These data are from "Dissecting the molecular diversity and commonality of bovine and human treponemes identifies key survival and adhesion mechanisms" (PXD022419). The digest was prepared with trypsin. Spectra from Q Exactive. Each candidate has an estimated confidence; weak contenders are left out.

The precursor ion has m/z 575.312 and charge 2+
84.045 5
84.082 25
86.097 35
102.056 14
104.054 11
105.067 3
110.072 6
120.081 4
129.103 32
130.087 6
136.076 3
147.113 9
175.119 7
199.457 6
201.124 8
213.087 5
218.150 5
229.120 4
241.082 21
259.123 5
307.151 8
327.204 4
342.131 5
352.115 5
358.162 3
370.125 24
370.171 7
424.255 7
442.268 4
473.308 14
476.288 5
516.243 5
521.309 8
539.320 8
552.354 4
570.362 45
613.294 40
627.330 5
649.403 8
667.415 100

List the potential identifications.
[Gln->pyro-Glu]-QEELPPPTKK (confident)

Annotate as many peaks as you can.
ion	m/z
a1+	84.05
imm. K-NH3	84.08
imm. L/I	86.10
imm. E	102.06
y1-H2O+	129.10
y1-NH3+	130.09
y1+	147.11
a2+	213.09
b2+	241.08
int(PTK)	327.20
a3+	342.13
b3-H2O+	352.12
b3+	370.13
int(PPTK)	424.26
y4+	473.31
int(PPPTK)	521.31
y5-H2O+	552.35
y5+	570.36
y6-H2O+	649.40
y6+	667.42

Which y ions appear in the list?
y1, y4, y5 and y6.

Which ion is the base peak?
The peak at m/z 667.415 is assigned to y6+, which represents the last 6 residues (PPPTKK), charge 1+.

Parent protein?
Peptidyl-prolyl cis-trans isomerase (fkpA, A0A0B7GQY3, Treponema phagedenis), residues 48 to 57; it is shared, with other genes numbering 1.